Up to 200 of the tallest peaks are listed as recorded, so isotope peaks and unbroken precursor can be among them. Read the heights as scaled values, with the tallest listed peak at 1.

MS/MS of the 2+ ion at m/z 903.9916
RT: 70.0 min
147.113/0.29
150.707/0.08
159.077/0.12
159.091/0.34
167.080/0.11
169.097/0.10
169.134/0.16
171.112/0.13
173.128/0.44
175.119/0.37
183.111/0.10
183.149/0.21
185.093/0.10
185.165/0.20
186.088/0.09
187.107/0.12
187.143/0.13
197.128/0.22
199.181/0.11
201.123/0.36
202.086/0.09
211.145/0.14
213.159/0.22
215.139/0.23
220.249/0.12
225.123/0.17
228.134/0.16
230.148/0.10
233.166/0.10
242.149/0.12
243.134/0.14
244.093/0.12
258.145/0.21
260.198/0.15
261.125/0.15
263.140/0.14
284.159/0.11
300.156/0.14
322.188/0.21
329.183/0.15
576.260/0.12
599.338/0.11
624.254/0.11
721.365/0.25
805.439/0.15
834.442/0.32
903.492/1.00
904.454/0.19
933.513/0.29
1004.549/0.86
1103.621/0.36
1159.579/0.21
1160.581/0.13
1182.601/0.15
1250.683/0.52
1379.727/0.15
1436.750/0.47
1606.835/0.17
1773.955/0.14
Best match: TVGLGEFIGVLNGVEFR
Confidence: very high
Other contenders: none in contention
Modifications: none
Molecular formula: C83H131N21O24
Monoisotopic mass: 1805.9676 Da
Precursor error: +0.6 ppm
Bonds covered: 11 of 16
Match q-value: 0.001
Order not shown by the fragments: T1-V2, I8-G9, N12-E15
Matched peaks: 1250.683 y(11); 1436.750 y(13); 173.128 a(2); 175.119 y(1); 201.123 b(2); 1103.621 y(10); 834.442 y(7); 933.513 y(8); 721.365 y(6); 258.145 b(3); 322.188 y(2); 1606.835 y(15); 228.134 int(GLG); 1379.727 y(12); 300.156 int(LGE); 183.111 b(2)-18; 230.148 a(3)

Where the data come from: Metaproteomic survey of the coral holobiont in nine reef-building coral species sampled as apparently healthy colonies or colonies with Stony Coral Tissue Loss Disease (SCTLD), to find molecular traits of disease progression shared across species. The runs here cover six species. Digested with trypsin. The spectra were recorded on Orbitrap Fusion Lumos.